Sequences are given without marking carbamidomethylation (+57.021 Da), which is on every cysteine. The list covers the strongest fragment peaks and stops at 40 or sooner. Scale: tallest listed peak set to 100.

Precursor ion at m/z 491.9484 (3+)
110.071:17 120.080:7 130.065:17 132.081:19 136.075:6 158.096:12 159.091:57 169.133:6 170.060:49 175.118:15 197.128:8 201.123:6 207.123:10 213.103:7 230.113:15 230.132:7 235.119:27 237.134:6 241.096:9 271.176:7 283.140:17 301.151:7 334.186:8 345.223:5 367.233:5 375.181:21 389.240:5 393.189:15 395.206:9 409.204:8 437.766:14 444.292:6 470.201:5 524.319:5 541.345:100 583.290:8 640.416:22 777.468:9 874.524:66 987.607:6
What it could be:
* WATQLPHVPVAVR (firm, 99%)
Formula: C69H108N20O16
Calculated mass: 1472.8252 Da
Matched intensity: 72%
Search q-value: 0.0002
Measured neutral mass: 1472.823 Da
Order not fixed by the main ion series: W1-Q4, A11-V12
Marked peaks:
175.118,y1
345.223,y3
444.292,y4
541.345,y5
271.176,y5++
640.416,y6
777.468,y7
389.240,y7++
874.524,y8
437.766,y8++
987.607,y9
524.319,y5-NH3
470.201,b4-NH3
583.290,b5-NH3
409.204,b7-NH3++
169.133,internal VP-CO
197.128,internal VP
207.123,internal PH-CO
230.113,internal TQ
235.119,internal PH
237.134,internal HV
283.140,internal ATQ-H2O
301.151,internal ATQ
334.186,internal PHV
367.233,internal VPVA
110.071,Imm-H
159.091,Imm-W

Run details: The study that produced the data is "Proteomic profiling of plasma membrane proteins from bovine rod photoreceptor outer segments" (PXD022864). Species listed for the study: Bos taurus and Mus musculus. Proteolysis: trypsin. Fragment spectra were generated by HCD and measured on Q Exactive HF.